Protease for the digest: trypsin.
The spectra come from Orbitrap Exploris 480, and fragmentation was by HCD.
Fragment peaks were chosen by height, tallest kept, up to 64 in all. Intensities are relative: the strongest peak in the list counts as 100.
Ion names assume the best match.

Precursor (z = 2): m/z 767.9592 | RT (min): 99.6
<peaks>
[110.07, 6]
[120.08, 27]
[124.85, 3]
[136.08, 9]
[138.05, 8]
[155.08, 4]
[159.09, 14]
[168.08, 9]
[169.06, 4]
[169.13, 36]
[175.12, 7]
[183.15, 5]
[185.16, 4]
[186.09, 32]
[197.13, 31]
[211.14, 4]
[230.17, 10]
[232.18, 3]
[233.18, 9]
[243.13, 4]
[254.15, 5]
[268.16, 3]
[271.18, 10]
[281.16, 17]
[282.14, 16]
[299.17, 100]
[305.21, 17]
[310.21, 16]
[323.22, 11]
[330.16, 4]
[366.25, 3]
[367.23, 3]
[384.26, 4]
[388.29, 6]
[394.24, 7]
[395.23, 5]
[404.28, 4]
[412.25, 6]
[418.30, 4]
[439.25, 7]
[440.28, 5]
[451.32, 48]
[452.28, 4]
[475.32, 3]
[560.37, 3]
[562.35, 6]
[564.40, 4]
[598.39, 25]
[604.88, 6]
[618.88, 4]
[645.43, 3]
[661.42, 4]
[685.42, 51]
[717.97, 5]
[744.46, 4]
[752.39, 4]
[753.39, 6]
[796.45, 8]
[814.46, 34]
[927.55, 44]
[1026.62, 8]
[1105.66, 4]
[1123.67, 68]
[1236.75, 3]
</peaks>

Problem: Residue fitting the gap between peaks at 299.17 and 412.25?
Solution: The match is leucine or isoleucine (L/I): gap 113.08, residue mass 113.08.

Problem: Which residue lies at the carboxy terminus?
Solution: It is lysine (K).

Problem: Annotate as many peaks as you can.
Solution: {"y_1": 451.32, "y_2": 598.39, "y_3": 685.42, "y_4": 814.46, "y_5": 927.55, "y_6": 1026.62, "y_7": 1123.67, "y_8": 1236.75, "y_8^2+": 618.88, "b_2": 186.09, "b_3": 299.17, "b_4": 412.25, "y_4-H2O": 796.45, "y_7-H2O": 1105.66, "b_2-H2O": 168.08, "b_2-NH3": 169.06, "b_3-H2O": 281.16, "b_3-NH3": 282.14, "b_4-H2O": 394.24, "b_4-NH3": 395.23, "a_3": 271.18, "a_4": 384.26, "internal PV-CO": 169.13, "internal LP-CO": 183.15, "internal PV": 197.13, "internal LP": 211.14, "internal LE": 243.13, "internal LPV": 310.21, "internal LES": 330.16, "internal PVLE": 439.25, "imm. F": 120.08, "tag ion": 305.21}

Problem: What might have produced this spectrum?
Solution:
1) QGLLPVLESFK[TMTpro] (99%)

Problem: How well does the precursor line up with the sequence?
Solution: Error in ppm: -3.4 (calculated m/z 767.9618).

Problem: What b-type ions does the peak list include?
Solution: b2, b3 and b4.

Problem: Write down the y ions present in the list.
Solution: y1, y2, y3, y4, y5, y6, y7 and y8.

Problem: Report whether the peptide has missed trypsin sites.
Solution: Missed sites: 0.